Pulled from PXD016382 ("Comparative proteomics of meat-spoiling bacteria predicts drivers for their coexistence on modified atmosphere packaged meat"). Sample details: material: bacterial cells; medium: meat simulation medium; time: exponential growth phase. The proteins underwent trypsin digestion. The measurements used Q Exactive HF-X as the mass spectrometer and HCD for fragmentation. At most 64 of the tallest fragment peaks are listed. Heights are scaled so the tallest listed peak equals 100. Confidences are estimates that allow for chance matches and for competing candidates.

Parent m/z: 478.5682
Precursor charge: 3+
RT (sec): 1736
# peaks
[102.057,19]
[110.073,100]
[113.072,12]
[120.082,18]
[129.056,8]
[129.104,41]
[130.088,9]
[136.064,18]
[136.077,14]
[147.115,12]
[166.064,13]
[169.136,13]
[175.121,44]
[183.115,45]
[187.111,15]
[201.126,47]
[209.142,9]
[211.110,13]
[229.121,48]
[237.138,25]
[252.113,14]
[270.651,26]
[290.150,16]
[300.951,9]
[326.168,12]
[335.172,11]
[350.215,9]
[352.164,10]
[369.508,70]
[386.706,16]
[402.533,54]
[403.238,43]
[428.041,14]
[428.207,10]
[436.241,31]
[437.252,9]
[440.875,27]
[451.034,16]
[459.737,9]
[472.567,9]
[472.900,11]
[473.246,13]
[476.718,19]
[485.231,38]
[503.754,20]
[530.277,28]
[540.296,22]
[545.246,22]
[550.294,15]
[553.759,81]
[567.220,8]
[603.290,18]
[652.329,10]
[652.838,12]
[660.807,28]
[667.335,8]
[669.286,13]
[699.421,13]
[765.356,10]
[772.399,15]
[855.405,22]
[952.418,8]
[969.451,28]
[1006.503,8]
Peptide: LDVHNGEEHLDR (probable)
Formula: C59H92N20O22; Monoisotopic mass: 1432.6695 Da; Error: +9.2 ppm; Share of listed intensity explained: 65%; Bond coverage: 10 of 11; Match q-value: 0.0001; From protein: HPr kinase/phosphorylase (hprK, A0AAW8RBD6); Location: 16-27; Taxon: Carnobacterium divergens; Precursor neutral mass: 1432.683 Da; Order taken from the database: G6-E7
Assigned peaks:
110.07: immonium H
553.76: y9^2
369.51: y9^3
402.53: y10^3
229.12: b2
201.13: a2
175.12: y1
403.24: y3
485.23: y8^2
969.45: y8
660.81: y11^2
440.88: y11^3
270.65: y4^2
237.14: int(VH)
855.41: y7
545.25: y9-NH3^2
540.30: y4
476.72: y8-NH3^2
102.06: immonium E
603.29: y10^2
290.15: y2
252.11: int(HN)
211.11: b2-H2O
326.17: y5-H2O^2
472.90: precursor-NH3^3
335.17: y5^2
765.36: b7
352.16: int(DVH)
428.21: y7^2
472.57: precursor-H2O^3
209.14: int(VH-CO)
952.42: y8-NH3